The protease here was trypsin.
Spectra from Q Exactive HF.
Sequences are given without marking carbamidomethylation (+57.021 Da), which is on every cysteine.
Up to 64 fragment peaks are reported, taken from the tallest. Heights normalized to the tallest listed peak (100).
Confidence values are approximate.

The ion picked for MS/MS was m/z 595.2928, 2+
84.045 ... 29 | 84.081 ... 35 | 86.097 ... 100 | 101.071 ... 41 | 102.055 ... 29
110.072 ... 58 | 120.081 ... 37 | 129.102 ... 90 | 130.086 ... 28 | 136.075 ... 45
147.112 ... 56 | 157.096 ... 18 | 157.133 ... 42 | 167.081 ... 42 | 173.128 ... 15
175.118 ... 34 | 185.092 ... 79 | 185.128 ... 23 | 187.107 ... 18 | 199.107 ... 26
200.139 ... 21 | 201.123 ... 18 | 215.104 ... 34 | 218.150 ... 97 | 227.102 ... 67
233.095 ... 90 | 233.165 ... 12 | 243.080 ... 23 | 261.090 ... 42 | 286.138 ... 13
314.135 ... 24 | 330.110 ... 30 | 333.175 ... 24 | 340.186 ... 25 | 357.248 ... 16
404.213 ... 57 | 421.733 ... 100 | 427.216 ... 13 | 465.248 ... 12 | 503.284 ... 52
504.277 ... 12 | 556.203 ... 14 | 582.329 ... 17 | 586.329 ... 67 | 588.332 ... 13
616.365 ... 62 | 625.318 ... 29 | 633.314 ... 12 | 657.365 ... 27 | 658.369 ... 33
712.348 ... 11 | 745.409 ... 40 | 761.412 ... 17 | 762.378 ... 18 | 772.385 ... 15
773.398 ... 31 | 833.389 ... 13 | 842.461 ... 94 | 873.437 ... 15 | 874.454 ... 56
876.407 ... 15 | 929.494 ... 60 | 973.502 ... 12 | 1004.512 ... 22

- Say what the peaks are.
  y1 147.112
y2 218.150
y3 333.175
y4 404.213
y5 503.284
y6 616.365
y7 745.409
y8 842.461
y8^2 421.733
y9 929.494
y9^2 465.248
b2 261.090
y1-H2O 129.102
y1-NH3 130.086
y2-H2O 200.139
y2-NH3 201.123
b2-H2O 243.080
b3-H2O 330.110
b5-H2O 556.203
a1 102.055
a2 233.095
int. SP-CO 157.096
int. SP-H2O 167.081
int. SP 185.092
int. PE-CO 199.107
int. PE 227.102
int. VAD 286.138
int. SPE 314.135
int. PEL 340.186
int. SPEL 427.216
int. PELVAD 625.318
imm. E-H2O 84.045
imm. K-NH3 84.081
imm. L/I 86.097

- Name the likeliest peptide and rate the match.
  EMSPELVADAK (prob. 0.99)

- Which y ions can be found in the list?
  y1, y2, y3, y4, y5, y6, y7, y8 and y9.

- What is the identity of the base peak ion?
  The peak at m/z 86.097 comes from imm. L/I, that is, the immonium ion of leucine or isoleucine.

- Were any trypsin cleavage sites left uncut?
  None present.